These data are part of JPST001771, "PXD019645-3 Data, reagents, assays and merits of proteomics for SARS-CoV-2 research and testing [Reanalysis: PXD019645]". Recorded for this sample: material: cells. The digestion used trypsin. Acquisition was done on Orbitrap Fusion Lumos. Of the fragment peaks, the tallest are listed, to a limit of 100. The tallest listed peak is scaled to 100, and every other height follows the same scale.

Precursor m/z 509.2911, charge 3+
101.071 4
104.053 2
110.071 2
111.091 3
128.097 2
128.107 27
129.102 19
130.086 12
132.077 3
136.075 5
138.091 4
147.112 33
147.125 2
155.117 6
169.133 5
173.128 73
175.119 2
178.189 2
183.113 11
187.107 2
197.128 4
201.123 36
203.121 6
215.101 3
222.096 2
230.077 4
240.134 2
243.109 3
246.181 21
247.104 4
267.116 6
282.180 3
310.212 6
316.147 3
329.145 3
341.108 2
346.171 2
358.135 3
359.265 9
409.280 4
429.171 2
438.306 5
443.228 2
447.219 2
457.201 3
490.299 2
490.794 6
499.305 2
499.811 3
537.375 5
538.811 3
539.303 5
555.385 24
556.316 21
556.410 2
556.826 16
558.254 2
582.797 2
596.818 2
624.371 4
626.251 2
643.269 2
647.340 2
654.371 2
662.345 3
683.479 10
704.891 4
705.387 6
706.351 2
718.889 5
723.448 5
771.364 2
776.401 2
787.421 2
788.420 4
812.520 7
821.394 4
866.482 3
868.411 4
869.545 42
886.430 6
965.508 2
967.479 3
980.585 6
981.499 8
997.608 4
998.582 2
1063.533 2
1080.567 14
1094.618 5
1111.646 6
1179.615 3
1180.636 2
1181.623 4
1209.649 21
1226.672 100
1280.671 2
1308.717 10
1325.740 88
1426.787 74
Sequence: VTVDNQGEKPVLVK
How sure: very strong
Modifications: none
Chemical formula: C67H116N18O22
Monoisotopic mass: 1524.8512 Da
Precursor error: +0.2 ppm
Neutral mass: 1524.851 Da
Assignments: y_1 +K (147.11), y_2 +V (246.18), y_3 +L (359.27), y_5 +PV (555.39), y_6 +K (683.48), y_7 +E (812.52), y_8 +G (869.55), y_9 +Q (997.61), y_9²⁺ (499.31), y_10 +N (1111.65), y_11 +D (1226.67), y_12 +V (1325.74), y_13 +T (1426.79), b_2 +VT (201.12), b_12 (1280.67), y_1-H2O (129.10), y_1-NH3 (130.09), y_9-NH3 (980.59), y_9-H2O²⁺ (490.30), y_9-NH3²⁺ (490.79), y_10-NH3 (1094.62), y_11-NH3 (1209.65), y_12-NH3 (1308.72), y_12-H2O²⁺ (654.37), y_13-H2O²⁺ (704.89), y_13-NH3²⁺ (705.39), b_2-H2O (183.11), b_3-H2O (282.18), a_2 (173.13), internal-PV-CO (169.13), internal-VD-CO (187.11), internal-PV (197.13), internal-VD (215.10), internal-DN (230.08), internal-NQ (243.11), internal-PVL (310.21), internal-TVD (316.15), internal-VDN (329.15), internal-DNQ (358.14), internal-PVLV (409.28), internal-NQGE (429.17), internal-KPVL (438.31), internal-VDNQ (457.20), Imm-Q (101.07), y_9²⁺ 13C (499.81)